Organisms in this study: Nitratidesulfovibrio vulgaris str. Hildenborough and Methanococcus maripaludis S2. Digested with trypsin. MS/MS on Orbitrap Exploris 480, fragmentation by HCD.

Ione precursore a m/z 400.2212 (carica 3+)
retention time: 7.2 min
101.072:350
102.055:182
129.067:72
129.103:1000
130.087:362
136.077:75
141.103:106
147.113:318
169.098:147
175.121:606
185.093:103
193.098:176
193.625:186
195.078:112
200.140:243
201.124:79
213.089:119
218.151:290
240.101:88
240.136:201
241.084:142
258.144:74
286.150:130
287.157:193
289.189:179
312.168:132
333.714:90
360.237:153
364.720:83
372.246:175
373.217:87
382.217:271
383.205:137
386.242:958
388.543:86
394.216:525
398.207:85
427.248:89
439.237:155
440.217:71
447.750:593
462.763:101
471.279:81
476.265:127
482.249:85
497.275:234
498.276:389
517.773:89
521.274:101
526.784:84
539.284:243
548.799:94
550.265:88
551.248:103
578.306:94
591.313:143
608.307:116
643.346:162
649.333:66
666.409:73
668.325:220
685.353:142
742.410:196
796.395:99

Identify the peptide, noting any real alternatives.
#1 QEAKVEQPAAK (99%)

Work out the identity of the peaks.
- 147.11: y1
- 218.15: y2
- 289.19: y3
- 386.24: y4
- 193.63: y4²⁺
- 643.35: y6
- 742.41: y7
- 471.28: y9²⁺
- 685.35: b6
- 129.10: y1-H2O
- 130.09: y1-NH3
- 200.14: y2-H2O
- 201.12: y2-NH3
- 497.28: y5-NH3
- 427.25: y8-NH3²⁺
- 462.76: y9-NH3²⁺
- 240.10: b2-H2O
- 241.08: b2-NH3
- 439.24: b4-H2O
- 440.22: b4-NH3
- 539.28: b5-NH3
- 668.33: b6-NH3
- 796.40: b7-NH3
- 398.21: b7-H2O²⁺
- 482.25: b9-H2O²⁺
- 517.77: b10-H2O²⁺
- 101.07: a1
- 394.22: prec-H2O³⁺
- 141.10: internal-PA-CO
- 169.10: internal-PA
- 240.14: internal-PAA
- 102.06: imm. E

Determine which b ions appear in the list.
b6.

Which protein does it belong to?
Membrane protein, Bmp family (DVU_1067, Q72D62, Nitratidesulfovibrio vulgaris), residues 38 to 48.

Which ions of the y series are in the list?
y1, y2, y3, y4, y6, y7 and y9.

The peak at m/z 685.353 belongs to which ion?
The signal at m/z 685.353 is annotated b6: the first 6 residues (QEAKVE), charge 1+.